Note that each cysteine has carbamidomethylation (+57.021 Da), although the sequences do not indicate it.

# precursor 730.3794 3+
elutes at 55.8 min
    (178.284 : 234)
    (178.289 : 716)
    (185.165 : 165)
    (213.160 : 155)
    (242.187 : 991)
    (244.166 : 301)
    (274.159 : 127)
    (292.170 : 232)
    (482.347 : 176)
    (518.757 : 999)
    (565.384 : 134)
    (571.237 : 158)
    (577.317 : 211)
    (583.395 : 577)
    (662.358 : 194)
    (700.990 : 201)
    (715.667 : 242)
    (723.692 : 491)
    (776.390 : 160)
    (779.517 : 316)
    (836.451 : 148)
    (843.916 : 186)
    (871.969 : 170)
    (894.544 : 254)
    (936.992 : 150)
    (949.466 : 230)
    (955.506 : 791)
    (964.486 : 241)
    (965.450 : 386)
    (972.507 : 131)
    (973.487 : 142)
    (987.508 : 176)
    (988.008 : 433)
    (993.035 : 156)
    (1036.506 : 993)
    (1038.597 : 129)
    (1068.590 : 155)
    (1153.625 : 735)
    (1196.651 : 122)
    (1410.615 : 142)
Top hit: RLVITPVDGSDPYEE[Methyl]M[Oxidation]IPK
Match confidence: 0.20
Lower-ranked matches: RLVITPVDGSDPYE[Methyl]EM[Oxidation]IPK (prob. 0.20)
The doubt is over which residue is modified.
Fragment annotation, taking the likeliest candidate: internal-LV-28 185.165 | internal-LV 213.160 | y_2 244.166 | b_4 482.347 | y_8(2+) 518.757 | b_5-18 565.384 | internal-PVDGSD 571.237 | b_11(2+) 577.317 | b_5 583.395 | y_6 776.390 | b_7 779.517 | b_8 894.544 | b_17-18(2+) 964.486 | y_8-64 972.507 | b_17(2+) 973.487 | y_8 1036.506 | b_10 1038.597 | b_11 1153.625 | y_12 1410.615

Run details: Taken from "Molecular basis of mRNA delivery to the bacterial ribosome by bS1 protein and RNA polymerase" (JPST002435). In terms of species, the sample is from Escherichia coli. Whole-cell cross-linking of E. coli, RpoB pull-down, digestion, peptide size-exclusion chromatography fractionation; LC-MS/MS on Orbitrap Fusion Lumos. The sample: fraction: peptide SEC fraction 8. The peptides come from proteins digested with trypsin. MS instrument: Orbitrap Fusion Lumos | fragmentation: HCD.